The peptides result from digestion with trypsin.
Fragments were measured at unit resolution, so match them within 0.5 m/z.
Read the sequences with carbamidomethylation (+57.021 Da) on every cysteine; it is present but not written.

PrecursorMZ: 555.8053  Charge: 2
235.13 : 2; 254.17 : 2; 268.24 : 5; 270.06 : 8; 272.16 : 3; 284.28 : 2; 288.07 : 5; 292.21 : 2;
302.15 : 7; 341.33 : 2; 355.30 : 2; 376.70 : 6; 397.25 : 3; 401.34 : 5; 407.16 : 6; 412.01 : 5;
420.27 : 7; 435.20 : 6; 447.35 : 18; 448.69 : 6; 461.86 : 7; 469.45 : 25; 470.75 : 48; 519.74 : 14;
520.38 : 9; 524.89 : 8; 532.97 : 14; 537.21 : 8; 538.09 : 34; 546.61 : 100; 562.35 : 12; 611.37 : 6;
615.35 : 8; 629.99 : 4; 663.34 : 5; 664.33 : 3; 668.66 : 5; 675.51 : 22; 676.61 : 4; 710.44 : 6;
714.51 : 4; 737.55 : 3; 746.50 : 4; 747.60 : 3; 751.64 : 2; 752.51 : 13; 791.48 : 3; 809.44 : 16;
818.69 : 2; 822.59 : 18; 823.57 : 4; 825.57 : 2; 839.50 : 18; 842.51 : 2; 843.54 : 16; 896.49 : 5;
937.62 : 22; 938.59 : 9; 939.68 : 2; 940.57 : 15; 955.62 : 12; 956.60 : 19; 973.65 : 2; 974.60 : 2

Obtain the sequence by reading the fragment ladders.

The precursor at m/z 555.8053, charge 2+, has a neutral mass of 1109.596 Da.

y series from the C-terminal end, starting value H2O + H+ (19.018):
y2 302.15: +283.13 = a gap, perhaps P + W
y3 401.34: +99.19 = V
y5 615.35: +214.01 = a gap, perhaps D + V, or L/I + T
y6 752.51: +137.16 = H
y7 839.50: +86.99 = S
y8 940.57: +101.07 = T
From the last y ion up to MH+: 170.03 = a gap, perhaps A + V, or G + L/I

b series read N-terminus first; origin at a proton (1.007):
b 272.16: +271.15 = a gap, perhaps D + R
b 611.37: +339.21 = residues left unassigned
b 710.44: +99.07 = V
b 809.44: +99.00 = V
b 956.60: +147.16 = F
Delta (MH+ - H2O - last b): 135.99 = residues left unassigned

From b 611.37, y 615.35 and the neutral mass: 115.11 = D

The steps fix <gap 170.03>TSHDVVF<gap 135.99>, where a mass stands for residues that they leave open.

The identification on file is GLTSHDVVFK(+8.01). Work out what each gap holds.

- GL: calculated 170.106, observed 170.03
- K(+8.01): calculated 136.109, observed 135.99
Total: 1109.596 Da calculated, 1109.596 Da from the precursor.

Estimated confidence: 0.99
Peak labels:
302.15,y2
401.34,y3
615.35,y5
752.51,y6
839.50,y7
420.27,y7++
940.57,y8
470.75,y8++
272.16,b3
611.37,b6
710.44,b7
809.44,b8
956.60,b9
284.28,y2-H2O
254.17,b3-H2O
791.48,b8-H2O
546.61,precursor-H2O++